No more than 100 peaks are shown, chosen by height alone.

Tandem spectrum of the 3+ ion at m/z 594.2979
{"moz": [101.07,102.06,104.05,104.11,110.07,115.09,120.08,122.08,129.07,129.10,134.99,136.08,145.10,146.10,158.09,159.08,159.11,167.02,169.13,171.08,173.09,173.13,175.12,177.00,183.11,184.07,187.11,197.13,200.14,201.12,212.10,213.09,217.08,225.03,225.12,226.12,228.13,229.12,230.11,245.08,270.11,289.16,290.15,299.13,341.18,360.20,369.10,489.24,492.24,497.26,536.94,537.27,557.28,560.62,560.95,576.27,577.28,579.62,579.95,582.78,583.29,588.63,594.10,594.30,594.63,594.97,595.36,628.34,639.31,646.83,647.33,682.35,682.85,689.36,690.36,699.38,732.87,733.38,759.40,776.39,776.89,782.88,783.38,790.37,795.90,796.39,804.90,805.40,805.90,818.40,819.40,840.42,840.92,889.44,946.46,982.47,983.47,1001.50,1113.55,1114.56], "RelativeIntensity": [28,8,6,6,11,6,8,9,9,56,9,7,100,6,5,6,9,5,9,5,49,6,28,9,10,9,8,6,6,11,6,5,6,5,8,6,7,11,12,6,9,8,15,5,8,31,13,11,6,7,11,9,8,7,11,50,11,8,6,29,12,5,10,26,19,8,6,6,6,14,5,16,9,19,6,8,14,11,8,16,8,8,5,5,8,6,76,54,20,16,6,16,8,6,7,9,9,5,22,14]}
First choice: not identified
Observed mass: 1779.872 Da

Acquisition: The sample analysed here came from Macrostomum lignano. The sample: strain: DV1. Protein cleavage by trypsin. Instrument used: Q Exactive. Fragmentation used: HCD.